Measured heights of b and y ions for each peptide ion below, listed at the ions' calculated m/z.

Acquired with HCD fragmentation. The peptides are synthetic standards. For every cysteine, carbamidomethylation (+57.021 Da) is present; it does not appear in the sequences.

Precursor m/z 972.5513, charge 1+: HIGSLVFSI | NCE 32
219.134	4	y2
251.150	100	b2
308.172	16	b3
366.202	5	y3
395.204	37	b4
508.288	59	b5
607.356	83	b6
754.425	30	b7
841.457	15	b8

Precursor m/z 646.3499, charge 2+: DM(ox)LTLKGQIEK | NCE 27
147.113	48	y1
263.070	100	b2
276.155	39	y2
376.154	26	b3
389.239	13	y3
408.253	1	y7^2+
452.234	6	b8^2+
458.777	12	y8^2+
477.201	28	b4
508.776	4	b9^2+
515.319	45	y9^2+
517.298	4	y4
573.297	7	b10^2+
574.320	64	y5
588.836	75	y10^2+
590.285	10	b5
702.414	51	y6
718.380	2	b6
775.402	3	b7
815.499	42	y7
903.460	17	b8
916.546	64	y8
1016.544	16	b9
1029.630	38	y9
1145.587	17	b10

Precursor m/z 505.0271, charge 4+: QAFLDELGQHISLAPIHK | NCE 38
147.113	17	y1
200.103	24	b2
247.658	18	y4^2+
283.176	2	y5^2+
284.172	100	y2
347.171	42	b3
397.256	16	y3
460.255	7	b4
494.309	92	y4
508.306	21	y9^2+
565.346	26	y5
575.282	12	b5
600.846	18	y11^2+
657.388	9	y12^2+
678.430	9	y6
704.325	7	b6
765.462	55	y7
878.546	26	y8
1015.605	10	y9

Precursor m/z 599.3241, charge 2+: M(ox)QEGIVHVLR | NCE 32
175.119	38	y1
276.101	41	b2
288.203	26	y2
312.203	2	y5^2+
387.271	25	y3
397.256	8	y7^2+
405.144	25	b3
461.777	3	y8^2+
462.165	9	b4
524.330	70	y4
575.249	9	b5
623.399	78	y5
736.483	17	y6
793.504	100	y7
811.377	3	b7
910.445	2	b8
922.547	94	y8
1050.605	9	y9

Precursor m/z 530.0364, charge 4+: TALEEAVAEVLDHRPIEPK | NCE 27
147.113	3	y1
173.092	56	b2
244.166	23	y2
286.176	6	b3
438.756	13	y7^2+
468.593	19	y12^3+
496.270	5	y8^2+
501.616	8	y13^3+
525.295	5	y14^3+
544.261	9	b5
552.812	18	y9^2+
568.309	10	y15^3+
602.346	31	y10^2+
611.323	11	y16^3+
615.298	24	b6
625.327	4	b17^3+
649.018	79	y17^3+
666.867	43	y11^2+
672.697	12	y18^3+
702.386	100	y12^2+
714.367	7	b7
751.920	28	y13^2+
787.438	23	y14^2+
851.960	55	y15^2+
876.505	5	y7
916.481	16	y16^2+

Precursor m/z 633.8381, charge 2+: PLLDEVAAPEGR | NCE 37
175.119	39	y1
211.144	100	b2
232.140	24	y2
324.228	12	b3
439.255	26	b4
458.236	23	y4
529.273	26	y5
568.298	5	b5
600.310	68	y6
699.378	40	y7
828.421	33	y8
943.448	46	y9
1056.532	52	y10
1169.616	16	y11

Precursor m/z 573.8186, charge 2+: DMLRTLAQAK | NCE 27
147.113	45	y1
218.150	47	y2
247.075	11	b2
346.208	8	y3
360.159	2	b3
365.699	3	b6^2+
401.218	11	b7^2+
417.246	11	y4
450.785	7	y8^2+
465.247	18	b8^2+
500.766	4	b9^2+
516.305	100	y9^2+
617.308	4	b5
631.377	6	y6
730.392	26	b6
801.429	39	b7
900.562	5	y8
929.487	69	b8
1000.524	60	b9

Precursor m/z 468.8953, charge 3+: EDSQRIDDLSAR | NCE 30
167.098	2	y3^2+
175.119	17	y1
223.640	1	y4^2+
245.077	5	b2
246.156	15	y2
333.188	100	y3
446.272	48	y4
473.259	49	y8^2+
537.289	26	y9^2+
561.299	44	y5
580.805	88	y10^2+
616.269	3	b5
638.318	33	y11^2+
676.326	43	y6
789.410	8	y7
959.406	3	b8

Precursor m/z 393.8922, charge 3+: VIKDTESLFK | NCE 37
147.113	73	y1
204.136	2	y3^2+
213.160	5	b2
279.168	1	b5^2+
294.181	100	y2
341.255	1	b3
387.206	1	b7^2+
407.265	17	y3
456.282	4	b4
484.258	4	y8^2+
494.297	30	y4
557.329	2	b5
623.340	5	y5
724.388	11	y6
839.415	22	y7
967.509	4	y8

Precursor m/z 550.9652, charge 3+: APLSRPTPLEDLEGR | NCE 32
169.097	13	b2
175.119	2	y1
181.095	1	y3^2+
232.140	15	y2
237.637	1	y4^2+
263.161	1	b5^2+
282.181	2	b3
295.151	1	y5^2+
311.687	1	b6^2+
359.672	1	y6^2+
361.183	10	y3
362.211	3	b7^2+
410.737	3	b8^2+
464.740	9	y8^2+
467.279	2	b9^2+
474.267	18	y4
525.314	2	b5
531.801	1	b10^2+
563.791	1	y10^2+
589.294	29	y5
622.367	1	b6
641.841	3	y11^2+
685.357	52	y12^2+
718.337	34	y6
723.415	10	b7
741.899	100	y13^2+
790.426	29	y14^2+
831.421	8	y7
928.473	6	y8
933.552	2	b9
1029.521	1	y9
1062.594	1	b10
1126.574	4	y10
1177.621	1	b11

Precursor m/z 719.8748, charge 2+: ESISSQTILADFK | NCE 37
147.113	30	y1
217.082	43	b2
294.181	100	y2
330.166	5	b3
409.208	40	y3
417.198	3	b4
480.245	57	y4
504.230	1	b5
593.329	66	y5
706.413	20	y6
733.336	1	b7
807.461	27	y7
935.520	7	y8
1022.552	16	y9
1109.584	26	y10
1222.668	2	y11

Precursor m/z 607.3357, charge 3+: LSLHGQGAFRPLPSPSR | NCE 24
175.119	3	y1
201.123	5	b2
451.266	16	b4
455.267	2	y8^2+
508.288	3	b5
528.801	3	y9^2+
534.291	10	b10^2+
543.289	5	y5
592.830	13	y11^2+
636.346	5	b6
639.359	3	b12^2+
656.860	12	y12^2+
685.370	100	y13^2+
731.402	3	b14^2+
753.425	7	y7
753.900	50	y14^2+
764.405	2	b8
810.442	11	y15^2+
823.444	5	b16^2+

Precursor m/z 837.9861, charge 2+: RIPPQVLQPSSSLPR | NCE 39
175.119	62	y1
270.192	66	b2
272.172	20	y2
592.357	20	b5
691.425	15	b6
703.394	97	y13^2+
743.405	66	y7
932.568	71	b8
984.547	24	y9
1083.616	46	y10
1308.727	28	y12
1405.780	100	y13
1518.864	42	y14

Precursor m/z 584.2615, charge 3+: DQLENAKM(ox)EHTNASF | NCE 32
166.086	100	y1
244.093	70	b2
253.118	30	y2
357.177	17	b3
486.219	5	b4
539.246	3	y5
540.743	2	y9^2+
600.262	2	b5
606.769	8	b10^2+
633.283	3	y11^2+
657.293	9	b11^2+
671.299	5	b6
676.305	2	y6
697.804	4	y12^2+
714.315	18	b12^2+
749.833	24	b13^2+
754.346	15	y13^2+
793.349	8	b14^2+
1212.531	2	b10